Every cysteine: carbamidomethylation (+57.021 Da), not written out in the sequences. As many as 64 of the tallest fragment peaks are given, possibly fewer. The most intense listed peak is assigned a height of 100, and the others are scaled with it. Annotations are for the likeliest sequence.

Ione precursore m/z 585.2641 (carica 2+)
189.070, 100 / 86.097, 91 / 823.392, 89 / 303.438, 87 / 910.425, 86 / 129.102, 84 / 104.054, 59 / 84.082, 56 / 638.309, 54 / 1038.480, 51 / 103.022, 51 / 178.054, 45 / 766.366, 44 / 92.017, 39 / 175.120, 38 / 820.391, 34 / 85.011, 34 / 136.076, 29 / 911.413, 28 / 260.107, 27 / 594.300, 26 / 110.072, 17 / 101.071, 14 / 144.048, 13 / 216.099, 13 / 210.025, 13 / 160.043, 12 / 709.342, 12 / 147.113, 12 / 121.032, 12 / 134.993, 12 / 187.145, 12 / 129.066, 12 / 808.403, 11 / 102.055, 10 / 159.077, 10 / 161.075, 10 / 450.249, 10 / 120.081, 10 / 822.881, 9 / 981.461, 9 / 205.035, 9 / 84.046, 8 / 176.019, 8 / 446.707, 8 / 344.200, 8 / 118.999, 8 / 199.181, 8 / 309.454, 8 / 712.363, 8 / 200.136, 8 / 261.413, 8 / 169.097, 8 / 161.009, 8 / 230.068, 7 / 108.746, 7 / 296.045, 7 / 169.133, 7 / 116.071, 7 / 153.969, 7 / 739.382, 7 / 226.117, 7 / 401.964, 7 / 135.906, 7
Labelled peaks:
b2: 189.070
y8: 823.392
y9: 910.425
imm. M: 104.054
y5: 638.309
y11: 1038.480
y7: 766.366
y1: 175.120
b3: 260.107
imm. Q: 101.071
int GAS: 216.099
y6: 709.342
a2: 161.075
y3: 450.249
imm. F: 120.081
y10: 981.461
imm. Q-NH3: 84.046
y9-H2O++: 446.707
Assignment: MGASGGAGMFQR
Chance of being right: 0.99
PTMs: none
Formula: C47H76N16O15S2
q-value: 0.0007
Protein: RNA helicase (Dvir\GJ12262, B4LF26)
Residues: 25-36
Taxon: Drosophila virilis

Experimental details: The sample was taken from Drosophila virilis. Sample details: treatment: FLAG pull-down of MSL2vir-FLAG; extract: anti-FLAG affinity purification, on-bead tryptic digest. The proteins underwent trypsin digestion. Fragment spectra were generated by HCD and measured on Q Exactive HF.